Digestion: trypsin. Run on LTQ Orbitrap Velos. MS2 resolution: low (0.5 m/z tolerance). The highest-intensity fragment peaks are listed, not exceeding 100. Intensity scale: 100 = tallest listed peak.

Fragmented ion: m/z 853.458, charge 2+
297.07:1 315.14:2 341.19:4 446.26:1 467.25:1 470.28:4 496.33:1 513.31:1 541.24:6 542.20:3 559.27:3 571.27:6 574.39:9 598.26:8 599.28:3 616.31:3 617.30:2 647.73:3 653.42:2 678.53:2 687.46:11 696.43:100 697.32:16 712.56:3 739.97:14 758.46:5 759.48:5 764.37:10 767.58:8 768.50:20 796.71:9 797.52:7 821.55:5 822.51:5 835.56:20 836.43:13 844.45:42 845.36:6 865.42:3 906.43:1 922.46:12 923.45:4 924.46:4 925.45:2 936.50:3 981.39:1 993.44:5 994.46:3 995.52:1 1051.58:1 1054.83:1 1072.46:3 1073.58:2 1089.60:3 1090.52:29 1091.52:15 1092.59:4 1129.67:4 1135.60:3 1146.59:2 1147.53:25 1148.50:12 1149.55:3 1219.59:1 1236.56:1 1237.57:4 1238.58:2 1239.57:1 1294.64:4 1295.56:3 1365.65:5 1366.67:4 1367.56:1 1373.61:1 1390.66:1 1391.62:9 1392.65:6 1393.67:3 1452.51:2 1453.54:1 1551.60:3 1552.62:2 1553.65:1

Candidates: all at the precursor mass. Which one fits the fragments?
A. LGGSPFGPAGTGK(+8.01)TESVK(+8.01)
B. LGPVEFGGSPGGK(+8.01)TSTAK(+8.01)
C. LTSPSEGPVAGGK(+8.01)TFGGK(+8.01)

A; LGGSPFGPAGTGK(+8.01)TESVK(+8.01). How many b and y ions match? 25 for A, 5 for B and 5 for C.

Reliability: 0.99
Fragment matches:
* 341.19 = y3
* 470.28 = y4
* 571.27 = y5
* 764.37 = y7
* 865.42 = y8
* 922.46 = y9
* 993.44 = y10
* 1090.52 = y11
* 1147.53 = y12
* 574.39 = y12^2
* 1294.64 = y13
* 647.73 = y13^2
* 1391.62 = y14
* 696.43 = y14^2
* 739.97 = y15^2
* 768.50 = y16^2
* 796.71 = y17^2
* 315.14 = b4
* 559.27 = b6
* 616.31 = b7
* 1135.60 = b13
* 1236.56 = b14
* 1365.65 = b15
* 1551.60 = b17
* 1072.46 = y11-18
* 1129.67 = y12-18
* 687.46 = y14-18^2
* 297.07 = b4-18
* 541.24 = b6-18
* 598.26 = b7-18
* 981.39 = b12-18
* 1219.59 = b14-17
* 844.45 = precursor-18^2
* 599.28 = b7-18 13C
* 923.45 = y9 13C
* 994.46 = y10 13C
* 1091.52 = y11 13C
* 1148.50 = y12 13C
* 1295.56 = y13 13C
* 1366.67 = b15 13C
* 1392.65 = y14 13C
* 1552.62 = b17 13C